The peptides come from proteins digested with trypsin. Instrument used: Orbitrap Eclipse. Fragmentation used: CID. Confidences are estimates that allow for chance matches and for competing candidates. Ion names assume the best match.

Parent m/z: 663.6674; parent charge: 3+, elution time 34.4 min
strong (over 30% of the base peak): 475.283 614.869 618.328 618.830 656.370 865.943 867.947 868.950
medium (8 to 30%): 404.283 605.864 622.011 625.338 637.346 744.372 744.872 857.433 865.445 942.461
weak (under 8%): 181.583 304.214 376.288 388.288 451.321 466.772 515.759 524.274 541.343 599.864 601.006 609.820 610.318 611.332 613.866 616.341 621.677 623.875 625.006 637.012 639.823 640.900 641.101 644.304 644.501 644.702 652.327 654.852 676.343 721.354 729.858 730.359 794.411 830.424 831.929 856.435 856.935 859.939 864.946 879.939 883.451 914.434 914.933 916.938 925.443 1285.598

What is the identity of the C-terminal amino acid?
Lysine (K).

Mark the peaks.
y(1) +K[TMTpro] at 451.321, y(2)++ +R at 304.214, y(5)++ +C[Carbamidomethyl]LS[Phospho] at 524.274, b(1) +[TMTpro]-V at 404.283, b(2) +H at 541.343, b(3) +D at 656.370, b(6) +NGD at 942.461, y(5)-H3PO4++ at 475.283, y(5)-NH3++ at 515.759, y(8)-H3PO4++ at 618.328, y(10)-H3PO4++ at 744.372, b(6)-NH3 at 925.443, a(1) at 376.288, y(8)-H3PO4++ isotope at 618.830

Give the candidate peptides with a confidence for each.
[TMTpro]-VHDNGDC[Carbamidomethyl]LS[Phospho]RK[TMTpro] (prob. 0.99)

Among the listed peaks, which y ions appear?
y1, y2 and y5.

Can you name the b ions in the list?
b1, b2, b3 and b6.

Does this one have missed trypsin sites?
Missed cleavages: 1; C-terminal to R10.

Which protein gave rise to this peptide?
Magnesium transporter (PF3D7_1304200.2, C0H599), residues 59 to 69; it is shared, with other genes numbering 1.